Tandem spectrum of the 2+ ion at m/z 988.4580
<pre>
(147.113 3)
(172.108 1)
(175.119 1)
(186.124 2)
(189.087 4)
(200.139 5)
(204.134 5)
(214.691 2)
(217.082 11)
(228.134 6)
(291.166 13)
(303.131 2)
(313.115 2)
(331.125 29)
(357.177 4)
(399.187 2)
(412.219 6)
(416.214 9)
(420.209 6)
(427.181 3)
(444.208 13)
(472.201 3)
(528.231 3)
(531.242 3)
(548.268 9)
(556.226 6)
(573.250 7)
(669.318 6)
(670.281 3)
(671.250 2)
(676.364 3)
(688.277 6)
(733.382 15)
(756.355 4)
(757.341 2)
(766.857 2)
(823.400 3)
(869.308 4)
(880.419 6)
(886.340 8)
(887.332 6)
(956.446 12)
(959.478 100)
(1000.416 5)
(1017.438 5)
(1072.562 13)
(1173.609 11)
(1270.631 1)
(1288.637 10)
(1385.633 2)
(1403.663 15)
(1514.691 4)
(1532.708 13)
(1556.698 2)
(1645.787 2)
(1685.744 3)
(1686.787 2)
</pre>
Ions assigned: 147.113 [y1] | 186.124 [y2-H2O] | 189.087 [a2] | 200.139 [NL-CO internal] | 204.134 [y2] | 217.082 [b2] | 228.134 [NL internal] | 291.166 [y3] | 303.131 [a3] | 313.115 [b3-H2O] | 331.125 [b3] | 357.177 [ENL internal] | 412.219 [PEGK internal] | 416.214 [a4] | 420.209 [y4] | 427.181 [b4-NH3] | 444.208 [b4] | 472.201 [NLED internal] | 531.242 [y5-NH3] | 548.268 [y5] | 556.226 [b5-NH3] | 573.250 [b5] | 669.318 [PEGKQE internal] | 671.250 [b6-NH3] | 676.364 [y6] | 688.277 [b6] | 733.382 [y7] | 766.857 [y14++] | 823.400 [y15++] | 880.419 [y16++] | 886.340 [b8-H2O] | 887.332 [b8-NH3] | 959.478 [y9] | 1000.416 [b9-NH3] | 1017.438 [b9] | 1072.562 [y10] | 1173.609 [y11] | 1270.631 [y12-H2O] | 1288.637 [y12] | 1403.663 [y13] | 1514.691 [y14-H2O] | 1532.708 [y14] | 1556.698 [b14] | 1645.787 [y15] | 1685.744 [b15]
Possible peptides:
#1 SENLEDDTLPEGKQESGK [99%]
Modifications: none
Molecular formula: C80H130N22O36
Calculated monoisotopic mass: 1974.9018 Da
Matched intensity: 91%
Bonds covered: 15 of 17
Precursor neutral mass: 1974.901 Da

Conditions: The biological material was derived from Mus musculus. Conditions of this sample: material: nuclear extract; extract: GFP-trap immunoprecipitate. The sample was digested using trypsin. Note that the data were acquired on Q Exactive HF-X with HCD fragmentation.